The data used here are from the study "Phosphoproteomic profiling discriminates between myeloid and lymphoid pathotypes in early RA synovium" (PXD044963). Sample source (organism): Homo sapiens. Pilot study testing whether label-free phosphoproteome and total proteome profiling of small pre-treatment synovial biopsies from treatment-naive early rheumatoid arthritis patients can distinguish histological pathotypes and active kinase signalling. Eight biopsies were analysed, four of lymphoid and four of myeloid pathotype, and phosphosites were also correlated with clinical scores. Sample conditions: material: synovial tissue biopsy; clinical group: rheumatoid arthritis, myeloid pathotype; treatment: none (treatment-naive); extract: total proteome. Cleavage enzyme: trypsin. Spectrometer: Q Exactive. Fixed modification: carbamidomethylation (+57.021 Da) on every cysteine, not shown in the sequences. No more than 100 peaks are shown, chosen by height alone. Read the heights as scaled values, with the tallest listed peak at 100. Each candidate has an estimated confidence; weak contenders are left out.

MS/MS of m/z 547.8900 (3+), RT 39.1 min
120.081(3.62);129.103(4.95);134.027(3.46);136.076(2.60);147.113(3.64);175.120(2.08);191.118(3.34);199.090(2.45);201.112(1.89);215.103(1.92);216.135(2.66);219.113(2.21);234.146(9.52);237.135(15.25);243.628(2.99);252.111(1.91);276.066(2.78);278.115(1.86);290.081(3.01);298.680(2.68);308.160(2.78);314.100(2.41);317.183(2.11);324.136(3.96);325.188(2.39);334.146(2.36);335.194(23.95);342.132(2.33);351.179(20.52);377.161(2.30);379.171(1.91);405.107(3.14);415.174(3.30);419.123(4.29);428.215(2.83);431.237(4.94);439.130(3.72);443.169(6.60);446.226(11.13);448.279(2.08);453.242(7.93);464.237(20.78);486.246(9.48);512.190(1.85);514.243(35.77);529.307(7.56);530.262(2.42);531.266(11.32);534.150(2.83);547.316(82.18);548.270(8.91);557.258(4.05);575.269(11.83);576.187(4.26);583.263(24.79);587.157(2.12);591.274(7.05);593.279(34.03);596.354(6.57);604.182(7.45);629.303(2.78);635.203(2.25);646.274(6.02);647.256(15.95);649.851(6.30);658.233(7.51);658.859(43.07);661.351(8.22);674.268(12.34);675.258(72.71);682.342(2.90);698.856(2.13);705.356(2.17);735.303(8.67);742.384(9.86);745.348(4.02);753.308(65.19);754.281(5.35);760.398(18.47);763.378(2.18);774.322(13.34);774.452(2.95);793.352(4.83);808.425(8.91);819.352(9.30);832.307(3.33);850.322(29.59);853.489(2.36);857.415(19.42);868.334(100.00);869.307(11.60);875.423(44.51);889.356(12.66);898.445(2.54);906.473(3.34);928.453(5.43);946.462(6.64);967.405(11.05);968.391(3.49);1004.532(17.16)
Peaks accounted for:
y1: 147.113
y2: 234.146
y3: 335.194
y4: 464.237
y5: 593.279
y6: 753.308
y6²⁺: 377.161
y7: 868.334
y8: 967.405
b2: 237.135
b5: 675.258
b6: 774.322
b7: 889.356
y1-H2O: 129.103
y2-H2O: 216.135
y3-H2O: 317.183
y4-H2O: 446.226
y5-H2O: 575.269
y6-H2O: 735.303
y7-H2O: 850.322
b5-NH3: 658.233
internal-VD: 215.103
internal-DC: 276.066
internal-CE: 290.081
internal-DCE: 405.107
internal-CEE: 419.123
internal-N[+0.9840]YC: 439.130
internal-DCEE: 534.150
internal-HN[+0.9840]YC: 576.187
imm(Y): 136.076
Match: VHN[+0.9840]YCVDCEETSK
Confidence: very low, 35%
Close rivals: something else (moderate, 65%)